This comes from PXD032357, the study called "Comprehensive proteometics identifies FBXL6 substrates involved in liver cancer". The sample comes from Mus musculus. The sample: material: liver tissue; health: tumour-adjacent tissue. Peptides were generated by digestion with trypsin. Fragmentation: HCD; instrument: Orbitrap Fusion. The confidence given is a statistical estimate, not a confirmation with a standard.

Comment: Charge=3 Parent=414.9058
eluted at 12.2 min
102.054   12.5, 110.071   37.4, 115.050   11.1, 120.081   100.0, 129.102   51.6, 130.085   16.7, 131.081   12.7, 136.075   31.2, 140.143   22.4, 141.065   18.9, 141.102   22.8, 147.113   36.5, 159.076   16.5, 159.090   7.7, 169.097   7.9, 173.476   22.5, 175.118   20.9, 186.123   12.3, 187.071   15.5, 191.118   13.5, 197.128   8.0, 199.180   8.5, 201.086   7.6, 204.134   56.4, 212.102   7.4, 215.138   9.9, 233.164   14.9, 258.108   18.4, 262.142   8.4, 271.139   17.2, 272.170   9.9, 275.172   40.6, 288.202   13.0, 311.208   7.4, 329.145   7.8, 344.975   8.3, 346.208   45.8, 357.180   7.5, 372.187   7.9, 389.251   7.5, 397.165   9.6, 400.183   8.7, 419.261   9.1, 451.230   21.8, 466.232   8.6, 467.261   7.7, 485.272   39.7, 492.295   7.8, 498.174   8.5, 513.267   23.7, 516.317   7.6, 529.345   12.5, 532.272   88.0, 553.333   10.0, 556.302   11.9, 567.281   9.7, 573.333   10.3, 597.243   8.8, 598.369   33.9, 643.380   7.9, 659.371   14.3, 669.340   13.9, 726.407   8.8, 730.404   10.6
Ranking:
- LK[GG]ELIGEAAGK	99%
Theoretical neutral mass: 1241.6980 Da | Precursor error: -1.9 ppm | Species: Mus musculus | Observed mass: 1241.696 Da
Identified fragments: 102.054 = Imm-E, 129.102 = y1-H2O, 130.085 = y1-NH3, 147.113 = y1, 186.123 = y2-H2O, 204.134 = y2, 258.108 = GEA internal, 275.172 = y3, 329.145 = GEAA internal, 346.208 = y4, 467.261 = b3-H2O, 485.272 = b3, 532.272 = y6